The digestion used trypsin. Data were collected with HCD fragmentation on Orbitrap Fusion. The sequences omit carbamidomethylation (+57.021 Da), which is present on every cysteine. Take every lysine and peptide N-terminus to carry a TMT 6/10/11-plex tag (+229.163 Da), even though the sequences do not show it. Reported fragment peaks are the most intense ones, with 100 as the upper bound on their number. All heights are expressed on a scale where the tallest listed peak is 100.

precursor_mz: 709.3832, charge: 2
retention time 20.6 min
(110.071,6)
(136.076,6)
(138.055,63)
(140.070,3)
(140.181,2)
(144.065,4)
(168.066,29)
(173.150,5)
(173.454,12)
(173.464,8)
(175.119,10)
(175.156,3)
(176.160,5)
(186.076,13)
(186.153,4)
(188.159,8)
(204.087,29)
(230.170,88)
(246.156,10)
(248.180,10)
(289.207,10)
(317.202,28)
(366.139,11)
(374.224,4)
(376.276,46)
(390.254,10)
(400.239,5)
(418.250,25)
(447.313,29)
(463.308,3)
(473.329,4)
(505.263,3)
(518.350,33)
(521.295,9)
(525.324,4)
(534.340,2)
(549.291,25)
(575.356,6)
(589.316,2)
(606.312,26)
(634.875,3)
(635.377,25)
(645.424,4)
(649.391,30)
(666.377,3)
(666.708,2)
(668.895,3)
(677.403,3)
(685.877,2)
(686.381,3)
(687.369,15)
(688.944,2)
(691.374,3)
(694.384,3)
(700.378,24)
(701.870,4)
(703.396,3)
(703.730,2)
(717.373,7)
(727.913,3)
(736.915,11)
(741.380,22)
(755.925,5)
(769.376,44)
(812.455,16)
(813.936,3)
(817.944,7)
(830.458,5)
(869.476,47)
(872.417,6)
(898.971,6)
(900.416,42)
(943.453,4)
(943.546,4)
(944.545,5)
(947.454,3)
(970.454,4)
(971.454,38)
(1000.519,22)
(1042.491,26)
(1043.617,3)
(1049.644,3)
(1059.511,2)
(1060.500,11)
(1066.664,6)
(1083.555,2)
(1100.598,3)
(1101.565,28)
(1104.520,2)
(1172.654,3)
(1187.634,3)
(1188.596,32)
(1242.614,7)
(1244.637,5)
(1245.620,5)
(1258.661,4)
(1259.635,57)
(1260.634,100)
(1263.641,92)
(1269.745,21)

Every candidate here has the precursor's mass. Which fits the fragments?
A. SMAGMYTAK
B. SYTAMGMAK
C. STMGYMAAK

Best fit: C
Counting the matched b and y ions gives 6 for A, 7 for B and 16 for C.

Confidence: 99%
Peak labels:
136.08 imm. Y
230.17 tag ion
289.21 a1
317.20 b1
376.28 y1
390.25 a2
400.24 b2-H2O
418.25 b2
447.31 y2
518.35 y3
521.30 a3
549.29 b3
606.31 b4
649.39 y4
700.38 precursor-H2O++
741.38 a5
769.38 b5
812.46 y5
869.48 y6
872.42 a6
900.42 b6
943.45 a7
971.45 b7
1000.52 y7
1042.49 b8
1083.56 y8-H2O
1101.57 y8